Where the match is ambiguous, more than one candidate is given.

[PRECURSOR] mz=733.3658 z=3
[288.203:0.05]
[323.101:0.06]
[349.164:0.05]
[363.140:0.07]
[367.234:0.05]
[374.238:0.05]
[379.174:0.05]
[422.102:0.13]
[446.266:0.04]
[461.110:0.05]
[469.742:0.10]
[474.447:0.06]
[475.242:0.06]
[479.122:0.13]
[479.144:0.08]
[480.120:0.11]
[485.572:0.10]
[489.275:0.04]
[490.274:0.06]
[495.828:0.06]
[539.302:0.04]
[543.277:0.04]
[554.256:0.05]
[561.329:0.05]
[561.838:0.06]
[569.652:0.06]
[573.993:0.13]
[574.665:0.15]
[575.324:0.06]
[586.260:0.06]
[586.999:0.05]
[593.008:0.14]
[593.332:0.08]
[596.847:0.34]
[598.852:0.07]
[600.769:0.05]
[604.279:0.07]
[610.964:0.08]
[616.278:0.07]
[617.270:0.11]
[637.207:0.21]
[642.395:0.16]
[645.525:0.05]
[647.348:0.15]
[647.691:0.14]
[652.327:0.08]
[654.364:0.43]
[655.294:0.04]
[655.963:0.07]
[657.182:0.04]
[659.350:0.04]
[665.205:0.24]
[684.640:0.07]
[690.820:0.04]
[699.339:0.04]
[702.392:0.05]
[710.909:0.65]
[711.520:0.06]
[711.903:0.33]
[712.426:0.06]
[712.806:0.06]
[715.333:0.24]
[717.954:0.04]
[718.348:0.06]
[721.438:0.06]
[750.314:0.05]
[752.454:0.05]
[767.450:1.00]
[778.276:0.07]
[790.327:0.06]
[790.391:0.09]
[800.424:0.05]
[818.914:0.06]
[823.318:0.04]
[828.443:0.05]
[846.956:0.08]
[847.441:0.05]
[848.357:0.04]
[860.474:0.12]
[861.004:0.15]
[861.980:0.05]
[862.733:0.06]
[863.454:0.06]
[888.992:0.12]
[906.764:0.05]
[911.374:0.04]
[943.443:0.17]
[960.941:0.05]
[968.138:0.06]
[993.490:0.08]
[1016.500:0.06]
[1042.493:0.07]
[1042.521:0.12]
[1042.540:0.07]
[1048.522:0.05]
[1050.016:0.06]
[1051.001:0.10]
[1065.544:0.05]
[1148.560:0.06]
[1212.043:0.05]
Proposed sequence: C(pyrocam)DYGWLLDASVRHPVTVAR
Certainty: 70%
Runners-up: none close
Fragment matches: 767.450 y14^2, 710.909 y13^2, 654.364 y12^2, 596.847 y11^2, 665.205 b5, 637.207 a5, 642.395 y6, 479.122 b4, 422.102 b3, 888.992 y16^2, 860.474 y15^2, 778.276 b6, 702.392 y13-NH3^2, 461.110 b4-H2O, 561.329 y10^2, 446.266 y4

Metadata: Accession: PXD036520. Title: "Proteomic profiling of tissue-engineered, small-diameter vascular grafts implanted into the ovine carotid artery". Taxon: Ovis aries. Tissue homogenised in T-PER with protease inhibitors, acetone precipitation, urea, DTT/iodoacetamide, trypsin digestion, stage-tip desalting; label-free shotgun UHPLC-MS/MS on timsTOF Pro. The digesting enzyme was trypsin. Acquisition was done on timsTOF Pro.